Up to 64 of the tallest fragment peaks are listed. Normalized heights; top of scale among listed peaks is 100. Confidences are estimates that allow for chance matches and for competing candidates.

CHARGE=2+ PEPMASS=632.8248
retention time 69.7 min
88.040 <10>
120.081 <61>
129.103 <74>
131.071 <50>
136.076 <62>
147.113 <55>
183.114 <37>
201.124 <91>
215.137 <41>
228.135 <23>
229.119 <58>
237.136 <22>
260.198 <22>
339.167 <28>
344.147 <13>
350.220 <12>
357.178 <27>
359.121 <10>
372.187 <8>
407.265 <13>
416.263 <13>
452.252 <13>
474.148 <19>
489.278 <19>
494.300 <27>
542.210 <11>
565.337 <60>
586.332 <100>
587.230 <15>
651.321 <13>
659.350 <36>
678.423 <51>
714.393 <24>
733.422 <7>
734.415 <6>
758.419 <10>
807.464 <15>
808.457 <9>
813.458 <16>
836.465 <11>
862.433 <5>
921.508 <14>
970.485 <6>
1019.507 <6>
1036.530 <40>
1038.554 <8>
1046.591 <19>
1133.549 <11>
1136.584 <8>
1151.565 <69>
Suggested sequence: IDDNEIASFIK
Estimated probability: 99%
Formula: C56H89N13O20 | Precursor error: +0.3 ppm | Explained intensity: 58% | Source protein: Hemolysin III (PF3D7_1455400, Q8IKS4) | Position in protein: 29-39 | Protein's organism: Plasmodium falciparum | Precursor neutral mass: 1263.635 Da | Order not fixed by the main ion series: none
Peak identities: 88.04 imm. D | 120.08 imm. F | 129.10 y1-H2O | 147.11 y1 | 201.12 a2 | 229.12 b2 | 260.20 y2 | 339.17 internal NEI-H2O | 344.15 b3 | 357.18 internal NEI | 359.12 internal DNE | 407.27 y3 | 452.25 y8-H2O++ | 474.15 internal DDNE | 494.30 y4 | 565.34 y5 | 587.23 b5 | 678.42 y6 | 807.46 y7 | 921.51 y8 | 1019.51 y9-NH3 | 1036.53 y9 | 1133.55 y10-H2O | 1151.57 y10

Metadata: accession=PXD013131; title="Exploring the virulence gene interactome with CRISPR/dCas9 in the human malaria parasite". Species: Plasmodium falciparum 3D7. The study identifies proteins associated with var virulence gene regulatory elements in Plasmodium falciparum by targeting a tagged, catalytically inactive Cas9 to var promoters or introns, cross-linking, and immunoprecipitating chromatin for label-free proteomics. A non-targeted dCas9 strain served as background control, with replicate immunoprecipitations per strain. Experimental condition: strain: 3D7. Proteins were cut into peptides with trypsin. The mass spectrometer used was Q Exactive HF-X, with HCD as the fragmentation method.